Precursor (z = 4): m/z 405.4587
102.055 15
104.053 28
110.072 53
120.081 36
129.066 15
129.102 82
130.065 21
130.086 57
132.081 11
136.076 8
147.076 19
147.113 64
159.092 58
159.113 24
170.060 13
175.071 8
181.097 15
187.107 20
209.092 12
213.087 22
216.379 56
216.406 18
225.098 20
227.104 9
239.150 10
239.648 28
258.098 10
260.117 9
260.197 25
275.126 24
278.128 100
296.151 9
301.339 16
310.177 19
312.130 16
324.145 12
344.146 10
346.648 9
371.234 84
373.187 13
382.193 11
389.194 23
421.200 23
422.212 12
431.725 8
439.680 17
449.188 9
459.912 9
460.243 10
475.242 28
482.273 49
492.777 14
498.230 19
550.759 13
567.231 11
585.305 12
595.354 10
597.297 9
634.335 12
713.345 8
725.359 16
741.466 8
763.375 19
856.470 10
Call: SSHHWGADVRPELK
How sure: very strong
Explained intensity: 42%
Source protein: Stearoyl-CoA desaturase 2 (Scd2, P13011)
Residues: 37-50
Protein's organism: Mus musculus
Peak assignments: 102.055 (E immonium); 110.072 (H immonium); 129.102 (y1-H2O); 130.086 (y1-NH3); 147.076 (a2); 147.113 (y1); 159.092 (W immonium); 175.071 (b2); 225.098 (b4²⁺); 260.197 (y2); 312.130 (b3); 346.648 (b6²⁺); 371.234 (y6²⁺); 439.680 (b8²⁺); 449.188 (b4); 482.273 (int(VRPE)); 492.777 (y9²⁺); 741.466 (y6)

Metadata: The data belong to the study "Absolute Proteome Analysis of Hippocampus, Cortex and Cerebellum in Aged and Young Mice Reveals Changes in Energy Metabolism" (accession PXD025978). The sample material stems from Mus musculus. Experimental condition: strain: C57BL/10J; extract: SDS lysate, MED FASP LysC and trypsin digest. Cleavage enzyme: trypsin. The fragmentation method was HCD, and the measurements were made on Q Exactive HF.